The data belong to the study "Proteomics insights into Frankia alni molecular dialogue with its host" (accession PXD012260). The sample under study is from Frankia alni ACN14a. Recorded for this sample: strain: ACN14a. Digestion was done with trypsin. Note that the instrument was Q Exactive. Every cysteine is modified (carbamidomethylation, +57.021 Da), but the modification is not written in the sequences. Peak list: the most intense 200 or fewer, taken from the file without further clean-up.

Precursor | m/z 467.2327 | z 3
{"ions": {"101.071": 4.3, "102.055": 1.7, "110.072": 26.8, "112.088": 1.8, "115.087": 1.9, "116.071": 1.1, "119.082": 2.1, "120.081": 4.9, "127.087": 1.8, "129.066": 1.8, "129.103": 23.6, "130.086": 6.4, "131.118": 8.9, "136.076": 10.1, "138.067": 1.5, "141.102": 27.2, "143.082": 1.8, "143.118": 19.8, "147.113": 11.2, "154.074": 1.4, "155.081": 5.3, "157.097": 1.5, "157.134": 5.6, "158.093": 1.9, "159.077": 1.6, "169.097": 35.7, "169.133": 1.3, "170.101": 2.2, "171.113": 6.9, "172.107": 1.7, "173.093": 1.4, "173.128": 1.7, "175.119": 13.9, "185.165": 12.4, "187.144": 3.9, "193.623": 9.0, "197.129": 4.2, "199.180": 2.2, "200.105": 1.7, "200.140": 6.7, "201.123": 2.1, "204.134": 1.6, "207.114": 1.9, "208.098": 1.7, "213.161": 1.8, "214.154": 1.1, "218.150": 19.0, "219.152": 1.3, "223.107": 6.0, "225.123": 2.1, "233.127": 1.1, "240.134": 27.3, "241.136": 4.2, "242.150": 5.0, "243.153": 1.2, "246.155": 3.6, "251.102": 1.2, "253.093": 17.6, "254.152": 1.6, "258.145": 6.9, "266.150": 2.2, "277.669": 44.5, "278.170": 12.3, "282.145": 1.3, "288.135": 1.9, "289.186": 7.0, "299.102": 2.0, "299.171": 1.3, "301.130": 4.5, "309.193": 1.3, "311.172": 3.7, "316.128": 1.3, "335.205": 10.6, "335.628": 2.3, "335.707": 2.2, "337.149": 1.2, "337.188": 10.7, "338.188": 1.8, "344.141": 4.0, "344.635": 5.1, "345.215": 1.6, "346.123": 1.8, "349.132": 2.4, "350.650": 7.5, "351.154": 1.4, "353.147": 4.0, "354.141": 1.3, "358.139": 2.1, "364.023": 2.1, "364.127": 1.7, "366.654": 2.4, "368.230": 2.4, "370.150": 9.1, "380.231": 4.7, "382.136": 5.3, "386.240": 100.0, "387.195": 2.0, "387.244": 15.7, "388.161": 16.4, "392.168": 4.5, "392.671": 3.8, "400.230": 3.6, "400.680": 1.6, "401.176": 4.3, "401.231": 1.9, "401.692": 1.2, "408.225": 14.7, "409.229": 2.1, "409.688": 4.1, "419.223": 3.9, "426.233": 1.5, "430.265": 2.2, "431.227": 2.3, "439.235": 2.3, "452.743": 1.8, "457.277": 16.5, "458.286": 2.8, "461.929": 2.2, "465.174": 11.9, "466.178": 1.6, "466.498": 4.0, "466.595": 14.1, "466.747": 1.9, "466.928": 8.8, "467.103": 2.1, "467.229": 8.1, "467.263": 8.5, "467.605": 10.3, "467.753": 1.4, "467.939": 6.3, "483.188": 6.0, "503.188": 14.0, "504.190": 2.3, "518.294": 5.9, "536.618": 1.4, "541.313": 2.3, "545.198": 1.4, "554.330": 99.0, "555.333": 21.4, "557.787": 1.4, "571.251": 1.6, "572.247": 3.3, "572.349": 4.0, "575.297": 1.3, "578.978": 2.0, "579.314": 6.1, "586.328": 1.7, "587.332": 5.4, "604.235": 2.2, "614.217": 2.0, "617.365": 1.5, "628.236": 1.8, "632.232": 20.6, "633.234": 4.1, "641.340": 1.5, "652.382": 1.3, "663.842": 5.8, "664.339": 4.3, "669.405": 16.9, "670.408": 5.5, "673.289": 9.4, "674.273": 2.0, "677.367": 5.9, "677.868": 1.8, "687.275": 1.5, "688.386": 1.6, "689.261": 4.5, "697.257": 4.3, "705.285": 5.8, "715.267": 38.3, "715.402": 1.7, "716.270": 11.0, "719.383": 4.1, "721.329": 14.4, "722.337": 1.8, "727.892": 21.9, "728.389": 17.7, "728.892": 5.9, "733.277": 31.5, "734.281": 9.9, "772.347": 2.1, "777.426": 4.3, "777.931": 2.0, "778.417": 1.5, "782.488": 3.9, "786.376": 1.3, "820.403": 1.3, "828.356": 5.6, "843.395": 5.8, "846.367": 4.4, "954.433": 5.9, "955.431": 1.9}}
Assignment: SYHDETLPAPAAK, almost certain
Modifications: none
Chemical formula: C62H94N16O21
Monoisotopic mass: 1398.6779 Da
Share of listed intensity explained: 59%
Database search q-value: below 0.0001
Source protein: Phosphomethylpyrimidine synthase (thiC, Q0RSJ3)
Neutral mass: 1398.676 Da
Order taken from the database: S1-Y2
Identified fragments:
mz,ion
102.055,imm(E)
110.072,imm(H)
115.087,int(AA-CO)
129.103,y1-H2O
130.086,y1-NH3
136.076,imm(Y)
141.102,int(PA-CO)
143.082,int(AA)
147.113,y1
169.097,int(PA)
170.101,int(PA) iso1
193.623,y4^2
200.140,y2-H2O
201.123,y2-NH3
218.150,y2
219.152,y2 iso1
223.107,a2
240.134,int(APA)
241.136,int(APA) iso1
251.102,b2
253.093,int(HD)
266.150,int(PAP)
277.669,y6^2
278.170,y6^2 iso1
289.186,y3
301.130,int(YH)
311.172,int(APAA)
337.188,int(PAPA)
338.188,int(PAPA) iso1
346.123,int(DET)
358.139,b6-H2O^2
364.127,int(HDE-H2O)
368.230,y4-H2O
370.150,b3-H2O
382.136,int(HDE)
386.240,y4
387.244,y4 iso1
388.161,b3
408.225,int(PAPAA)
409.229,int(PAPAA) iso1
457.277,y5
503.188,b4
504.190,b4 iso1
545.198,int(YHDE)
554.330,y6
555.333,y6 iso1
575.297,y11^2
604.235,a5
614.217,b5-H2O
632.232,b5
633.234,b5 iso1
705.285,a6
715.267,b6-H2O
716.270,b6-H2O iso1
733.277,b6
734.281,b6 iso1
828.356,b7-H2O
846.367,b7